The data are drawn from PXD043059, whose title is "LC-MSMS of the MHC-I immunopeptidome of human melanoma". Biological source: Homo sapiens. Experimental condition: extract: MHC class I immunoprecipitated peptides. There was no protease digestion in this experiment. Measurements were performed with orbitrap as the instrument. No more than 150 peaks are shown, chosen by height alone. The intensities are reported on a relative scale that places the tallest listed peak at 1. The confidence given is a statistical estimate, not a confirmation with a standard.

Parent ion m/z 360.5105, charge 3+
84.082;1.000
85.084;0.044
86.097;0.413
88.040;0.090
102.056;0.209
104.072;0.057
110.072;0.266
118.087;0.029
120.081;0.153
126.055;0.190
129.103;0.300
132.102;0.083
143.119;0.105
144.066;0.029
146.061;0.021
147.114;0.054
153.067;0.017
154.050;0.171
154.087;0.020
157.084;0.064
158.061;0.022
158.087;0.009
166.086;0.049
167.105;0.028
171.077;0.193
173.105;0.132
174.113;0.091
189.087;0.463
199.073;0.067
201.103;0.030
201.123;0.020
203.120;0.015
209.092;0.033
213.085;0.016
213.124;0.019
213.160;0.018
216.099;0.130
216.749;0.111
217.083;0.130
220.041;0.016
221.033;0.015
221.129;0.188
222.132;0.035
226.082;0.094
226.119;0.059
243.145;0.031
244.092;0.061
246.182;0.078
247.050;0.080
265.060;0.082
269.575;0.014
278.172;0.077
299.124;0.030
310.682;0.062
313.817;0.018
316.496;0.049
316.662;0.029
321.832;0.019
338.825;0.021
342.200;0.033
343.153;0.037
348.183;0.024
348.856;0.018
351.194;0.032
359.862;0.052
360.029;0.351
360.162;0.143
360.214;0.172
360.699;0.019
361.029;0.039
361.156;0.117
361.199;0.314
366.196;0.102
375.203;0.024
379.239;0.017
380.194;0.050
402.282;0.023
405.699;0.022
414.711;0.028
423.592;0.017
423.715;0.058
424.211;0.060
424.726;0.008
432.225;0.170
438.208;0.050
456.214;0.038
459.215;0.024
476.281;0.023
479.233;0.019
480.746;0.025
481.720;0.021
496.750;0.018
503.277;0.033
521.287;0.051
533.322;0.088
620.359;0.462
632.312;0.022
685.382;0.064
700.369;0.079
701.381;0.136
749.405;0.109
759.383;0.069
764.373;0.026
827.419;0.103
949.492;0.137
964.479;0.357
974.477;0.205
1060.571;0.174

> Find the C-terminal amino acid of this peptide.
The residue is valine (V).

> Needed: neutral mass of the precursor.
1078.510 Da, i.e. (m/z − 1.00728) × 3.

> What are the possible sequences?
SENESMRKV, probability 99%

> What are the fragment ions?
imm(K-NH3) 84.082, a_2 189.087, y_5 620.359, imm(E) 102.056, y_8-H2O 974.477, y_7^2 432.225, b_2 217.083, y_6 749.405, y_6-H2O^2 366.196, y_4 533.322, y_2 246.182, b_2-H2O 199.073, y_5^2 310.682, y_7-NH3^2 423.715, imm(K-NH3) iso1 85.084, internal SMRK 503.277, y_1 118.087, y_6^2 375.203, y_3 402.282, b_8^2 481.720, y_8^2 496.750

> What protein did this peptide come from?
FH2 domain-containing protein 1 (FHDC1, Q9C0D6), residues 897 to 905.

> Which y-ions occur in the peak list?
y1, y2, y3, y4, y5, y6, y7 and y8.

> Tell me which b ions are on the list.
b2 and b8.

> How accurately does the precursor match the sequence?
With a calculated m/z of 360.5098, the error comes to +1.8 ppm.